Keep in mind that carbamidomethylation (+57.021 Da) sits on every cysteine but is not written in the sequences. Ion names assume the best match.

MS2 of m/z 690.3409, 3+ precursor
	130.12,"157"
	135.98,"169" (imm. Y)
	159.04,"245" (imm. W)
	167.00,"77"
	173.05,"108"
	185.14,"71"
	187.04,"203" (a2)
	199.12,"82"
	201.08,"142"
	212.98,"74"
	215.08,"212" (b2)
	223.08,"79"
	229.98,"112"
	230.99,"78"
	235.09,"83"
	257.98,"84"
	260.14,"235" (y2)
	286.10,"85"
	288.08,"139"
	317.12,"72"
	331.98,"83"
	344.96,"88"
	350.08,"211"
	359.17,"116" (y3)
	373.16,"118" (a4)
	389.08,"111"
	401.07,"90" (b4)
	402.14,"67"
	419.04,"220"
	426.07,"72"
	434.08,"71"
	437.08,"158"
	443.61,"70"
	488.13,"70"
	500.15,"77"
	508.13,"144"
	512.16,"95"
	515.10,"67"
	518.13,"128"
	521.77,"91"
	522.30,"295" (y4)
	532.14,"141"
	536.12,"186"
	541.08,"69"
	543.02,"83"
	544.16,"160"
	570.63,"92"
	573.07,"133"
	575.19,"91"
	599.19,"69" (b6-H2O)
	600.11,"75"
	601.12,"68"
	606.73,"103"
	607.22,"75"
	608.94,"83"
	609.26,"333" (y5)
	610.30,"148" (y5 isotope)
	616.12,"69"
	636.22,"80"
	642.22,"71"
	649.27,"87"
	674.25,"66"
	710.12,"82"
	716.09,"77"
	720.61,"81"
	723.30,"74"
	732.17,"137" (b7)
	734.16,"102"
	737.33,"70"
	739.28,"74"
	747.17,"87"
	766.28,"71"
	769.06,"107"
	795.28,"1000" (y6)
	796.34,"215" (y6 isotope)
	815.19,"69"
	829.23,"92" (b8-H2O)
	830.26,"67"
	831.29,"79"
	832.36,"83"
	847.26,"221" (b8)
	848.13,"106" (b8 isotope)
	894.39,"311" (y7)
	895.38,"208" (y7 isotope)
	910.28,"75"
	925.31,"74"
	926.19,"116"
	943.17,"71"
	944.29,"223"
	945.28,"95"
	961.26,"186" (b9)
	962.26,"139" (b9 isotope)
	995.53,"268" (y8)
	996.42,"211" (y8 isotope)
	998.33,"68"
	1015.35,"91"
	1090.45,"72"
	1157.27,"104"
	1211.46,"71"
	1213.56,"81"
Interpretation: LTGETDDDNLTVWSYVLK
Probability correct: 0.99
Modified residues: none
Chemical formula: C92H141N21O33
Cleavages seen: 12 of 17
Source protein: YbjN domain-containing protein (Tery_3832, Q10XZ9)
Location: 74-91

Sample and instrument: Biological source: Trichodesmium erythraeum IMS101. Recorded for this sample: strain: IMS101. enzyme=trypsin. Measured on Orbitrap Fusion. Fragment masses are of low resolution, good to about 0.5 m/z.